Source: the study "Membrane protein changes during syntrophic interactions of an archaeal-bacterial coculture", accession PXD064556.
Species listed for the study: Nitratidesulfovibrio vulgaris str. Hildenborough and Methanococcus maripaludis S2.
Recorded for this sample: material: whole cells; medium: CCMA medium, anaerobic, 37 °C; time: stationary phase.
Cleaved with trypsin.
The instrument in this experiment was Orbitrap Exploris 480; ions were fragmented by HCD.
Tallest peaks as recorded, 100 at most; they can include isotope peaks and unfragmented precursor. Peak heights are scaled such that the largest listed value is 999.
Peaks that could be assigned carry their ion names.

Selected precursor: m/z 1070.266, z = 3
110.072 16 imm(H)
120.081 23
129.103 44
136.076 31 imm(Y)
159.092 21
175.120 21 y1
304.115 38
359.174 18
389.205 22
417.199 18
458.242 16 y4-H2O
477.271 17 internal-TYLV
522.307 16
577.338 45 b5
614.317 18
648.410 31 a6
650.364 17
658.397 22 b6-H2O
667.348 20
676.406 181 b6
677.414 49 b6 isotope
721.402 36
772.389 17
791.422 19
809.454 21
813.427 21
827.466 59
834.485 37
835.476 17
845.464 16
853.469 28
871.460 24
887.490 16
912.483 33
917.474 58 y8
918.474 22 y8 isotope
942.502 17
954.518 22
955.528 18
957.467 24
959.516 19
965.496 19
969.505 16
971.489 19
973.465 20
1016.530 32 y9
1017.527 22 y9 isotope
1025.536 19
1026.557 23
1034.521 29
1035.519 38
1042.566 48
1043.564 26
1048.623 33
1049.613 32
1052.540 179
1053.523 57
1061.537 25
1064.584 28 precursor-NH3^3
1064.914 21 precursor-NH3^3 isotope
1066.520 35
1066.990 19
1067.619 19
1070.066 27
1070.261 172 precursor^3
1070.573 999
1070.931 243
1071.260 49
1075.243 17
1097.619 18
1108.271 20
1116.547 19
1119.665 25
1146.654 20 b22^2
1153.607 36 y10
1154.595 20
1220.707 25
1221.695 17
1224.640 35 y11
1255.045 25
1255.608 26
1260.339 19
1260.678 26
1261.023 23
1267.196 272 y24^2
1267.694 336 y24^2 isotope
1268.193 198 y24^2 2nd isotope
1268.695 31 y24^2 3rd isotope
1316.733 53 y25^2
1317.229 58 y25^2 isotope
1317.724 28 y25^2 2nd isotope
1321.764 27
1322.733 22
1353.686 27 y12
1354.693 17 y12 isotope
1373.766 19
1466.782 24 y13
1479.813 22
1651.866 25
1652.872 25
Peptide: KATYLVPGGGTKELLTILEAHVAQEIETAR (0.90)
Modified residues: none
Chemical formula: C143H238N38O45
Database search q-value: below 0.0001
Source protein: Glu/Leu/Phe/Val dehydrogenase family protein (DVU_0964, Q72DG5)
Protein positions: 90-119
Order taken from the database: K1-L5, P7-I17, A23-A29
Likely interfering peptide: TSDIAGDGTTTATILAQAIYR (2+), giving b3 304.115, b4 417.199, y4 522.307, y5 650.364, y6 721.402, y7 834.485, y9 1048.623, y10 1119.665, y11 1220.707, y12 1321.764, y16 1651.866